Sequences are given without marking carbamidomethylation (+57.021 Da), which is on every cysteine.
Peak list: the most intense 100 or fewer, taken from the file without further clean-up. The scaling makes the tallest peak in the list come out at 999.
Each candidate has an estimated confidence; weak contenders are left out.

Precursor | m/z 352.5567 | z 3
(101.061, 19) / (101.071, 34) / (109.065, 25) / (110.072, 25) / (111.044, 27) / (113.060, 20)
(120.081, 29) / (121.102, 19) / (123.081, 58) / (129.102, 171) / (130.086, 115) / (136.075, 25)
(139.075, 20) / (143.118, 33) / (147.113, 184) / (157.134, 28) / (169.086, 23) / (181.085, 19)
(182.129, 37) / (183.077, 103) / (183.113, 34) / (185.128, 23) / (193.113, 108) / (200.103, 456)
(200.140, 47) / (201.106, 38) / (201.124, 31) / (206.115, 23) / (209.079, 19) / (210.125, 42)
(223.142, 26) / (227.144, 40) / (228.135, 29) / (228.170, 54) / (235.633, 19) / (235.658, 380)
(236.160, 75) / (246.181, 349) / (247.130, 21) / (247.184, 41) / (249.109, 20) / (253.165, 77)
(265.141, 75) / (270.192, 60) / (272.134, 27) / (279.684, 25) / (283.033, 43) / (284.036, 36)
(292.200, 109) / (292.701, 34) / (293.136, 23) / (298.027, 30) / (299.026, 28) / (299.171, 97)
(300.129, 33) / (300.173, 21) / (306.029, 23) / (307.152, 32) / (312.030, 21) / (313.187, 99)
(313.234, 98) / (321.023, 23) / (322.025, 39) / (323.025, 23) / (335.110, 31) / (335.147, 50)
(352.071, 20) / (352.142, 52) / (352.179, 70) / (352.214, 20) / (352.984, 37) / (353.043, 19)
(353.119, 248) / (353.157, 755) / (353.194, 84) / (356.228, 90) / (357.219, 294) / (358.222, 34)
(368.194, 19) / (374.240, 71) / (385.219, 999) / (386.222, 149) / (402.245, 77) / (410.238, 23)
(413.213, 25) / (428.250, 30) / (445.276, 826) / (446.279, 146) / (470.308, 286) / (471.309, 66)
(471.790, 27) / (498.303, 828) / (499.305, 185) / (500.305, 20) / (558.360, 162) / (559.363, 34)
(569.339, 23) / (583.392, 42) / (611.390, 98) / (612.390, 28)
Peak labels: 385.219 is b(3), 498.303 is b(4), 445.276 is y(4), 200.103 is internal-AQ, 246.181 is y(2), 470.308 is a(4), 499.305 is b(4) 13C, 147.113 is y(1), 129.102 is y(1)-H2O, 558.360 is y(5), 386.222 is b(3) 13C, 446.279 is y(4) 13C, 130.086 is y(1)-NH3, 193.113 is b(3)(2+), 313.187 is internal-LAQ, 611.390 is b(5), 299.171 is internal-AQV, 356.228 is y(3)-H2O, 253.165 is b(2)-NH3, 374.240 is y(3), 471.309 is a(4) 13C, 270.192 is b(2), 228.170 is y(2)-H2O, 200.140 is internal-QV-CO, 583.392 is a(5), 247.184 is y(2) 13C, 201.106 is internal-AQ 13C, 101.071 is imm Q, 559.363 is y(5) 13C, 428.250 is y(4)-NH3, 228.135 is internal-QV, 157.134 is internal-LA-CO, 612.390 is b(5) 13C, 272.134 is internal-RD, 471.790 is y(8)(2+), 223.142 is y(4)(2+), 279.684 is y(5)(2+), 185.128 is internal-LA, 300.173 is internal-AQV 13C, 500.305 is b(4) 13C2, 368.194 is b(3)-NH3
ID: IRDILAQVK (99%)
Modified residues: none
Molecular formula: C47H86N14O13
Calculated mass: 1054.6499 Da
Cleavages seen: 8 of 8
Organism: Mus musculus

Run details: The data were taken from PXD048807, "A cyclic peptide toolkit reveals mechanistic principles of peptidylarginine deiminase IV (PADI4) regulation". Origin (species): Mus musculus. The sample was digested using trypsin. These are HCD spectra acquired on Q Exactive.